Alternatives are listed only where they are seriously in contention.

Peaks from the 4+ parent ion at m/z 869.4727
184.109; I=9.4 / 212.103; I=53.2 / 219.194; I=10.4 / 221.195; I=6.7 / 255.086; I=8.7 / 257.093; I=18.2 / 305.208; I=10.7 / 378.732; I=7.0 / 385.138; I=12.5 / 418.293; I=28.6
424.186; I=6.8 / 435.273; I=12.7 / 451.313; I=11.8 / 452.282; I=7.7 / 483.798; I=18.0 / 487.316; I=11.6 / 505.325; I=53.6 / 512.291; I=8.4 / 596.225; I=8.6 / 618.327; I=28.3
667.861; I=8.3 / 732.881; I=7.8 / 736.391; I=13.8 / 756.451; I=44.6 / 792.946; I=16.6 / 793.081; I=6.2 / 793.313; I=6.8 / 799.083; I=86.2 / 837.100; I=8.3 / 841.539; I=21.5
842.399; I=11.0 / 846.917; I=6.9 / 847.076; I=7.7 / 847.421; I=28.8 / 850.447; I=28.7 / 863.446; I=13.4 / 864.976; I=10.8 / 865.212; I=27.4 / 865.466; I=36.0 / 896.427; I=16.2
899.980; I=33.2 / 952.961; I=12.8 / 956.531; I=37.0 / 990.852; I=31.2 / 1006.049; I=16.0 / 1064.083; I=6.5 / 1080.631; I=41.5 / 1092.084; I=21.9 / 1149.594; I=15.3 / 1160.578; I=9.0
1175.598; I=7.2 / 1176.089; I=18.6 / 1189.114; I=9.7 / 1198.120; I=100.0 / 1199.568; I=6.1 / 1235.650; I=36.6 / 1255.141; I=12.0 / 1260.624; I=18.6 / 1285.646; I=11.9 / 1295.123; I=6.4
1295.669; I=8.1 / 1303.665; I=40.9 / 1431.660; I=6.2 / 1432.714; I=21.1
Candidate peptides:
  [+304.2054]-LSPPGLPNPDGDVLVDLHVPDESK[+304.2054]EAR: very strong
Modifications: an iTRAQ 8-plex tag on the N-terminus and an iTRAQ 8-plex tag on K24; Molecular formula: C139[13C]14H248N40[15N]2O49; Theoretical neutral mass: 3473.8616 Da; Mass error: +0.0 ppm; Intensity explained: 68%; Bond coverage: 16 of 26; Source protein: Uncharacterized protein (PHATRDRAFT_19901, B7FXQ3); Protein positions: 177-203; Taxon: Phaeodactylum tricornutum
Fragment annotation:
184.109; I=9.4 "int. PN-CO" / 212.103; I=53.2 "int. PN" / 219.194; I=10.4 "unassigned" / 221.195; I=6.7 "unassigned" / 255.086; I=8.7 "unassigned" / 257.093; I=18.2 "unassigned" / 305.208; I=10.7 "unassigned" / 378.732; I=7.0 "unassigned" / 385.138; I=12.5 "unassigned" / 418.293; I=28.6 "b1"
424.186; I=6.8 "unassigned" / 435.273; I=12.7 "unassigned" / 451.313; I=11.8 "unassigned" / 452.282; I=7.7 "unassigned" / 483.798; I=18.0 "unassigned" / 487.316; I=11.6 "b2-H2O" / 505.325; I=53.6 "b2" / 512.291; I=8.4 "y6 2+" / 596.225; I=8.6 "int. PNPDGD" / 618.327; I=28.3 "y8 2+"
667.861; I=8.3 "y9 2+" / 732.881; I=7.8 "unassigned" / 736.391; I=13.8 "y10 2+" / 756.451; I=44.6 "b5" / 792.946; I=16.6 "unassigned" / 793.081; I=6.2 "unassigned" / 793.313; I=6.8 "unassigned" / 799.083; I=86.2 "y19 3+" / 837.100; I=8.3 "y20 3+" / 841.539; I=21.5 "unassigned"
842.399; I=11.0 "unassigned" / 846.917; I=6.9 "unassigned" / 847.076; I=7.7 "unassigned" / 847.421; I=28.8 "unassigned" / 850.447; I=28.7 "y12 2+" / 863.446; I=13.4 "unassigned" / 864.976; I=10.8 "precursor-H2O 4+" / 865.212; I=27.4 "precursor-NH3 4+" / 865.466; I=36.0 "precursor-NH3 4+ M+1" / 896.427; I=16.2 "unassigned"
899.980; I=33.2 "y13 2+" / 952.961; I=12.8 "unassigned" / 956.531; I=37.0 "y14 2+" / 990.852; I=31.2 "y25 3+" / 1006.049; I=16.0 "y15 2+" / 1064.083; I=6.5 "unassigned" / 1080.631; I=41.5 "b8" / 1092.084; I=21.9 "y17 2+" / 1149.594; I=15.3 "y18 2+" / 1160.578; I=9.0 "unassigned"
1175.598; I=7.2 "unassigned" / 1176.089; I=18.6 "unassigned" / 1189.114; I=9.7 "y19-H2O 2+" / 1198.120; I=100.0 "y19 2+" / 1199.568; I=6.1 "unassigned" / 1235.650; I=36.6 "y8" / 1255.141; I=12.0 "y20 2+" / 1260.624; I=18.6 "unassigned" / 1285.646; I=11.9 "unassigned" / 1295.123; I=6.4 "unassigned"
1295.669; I=8.1 "unassigned" / 1303.665; I=40.9 "y21 2+" / 1431.660; I=6.2 "unassigned" / 1432.714; I=21.1 "unassigned"

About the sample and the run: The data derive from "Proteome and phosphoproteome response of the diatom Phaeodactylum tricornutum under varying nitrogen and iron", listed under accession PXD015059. Organism: Phaeodactylum tricornutum. Recorded for this sample: material: cells. Proteins were cut into peptides with trypsin. Measurements were performed with LTQ Orbitrap Velos as the instrument.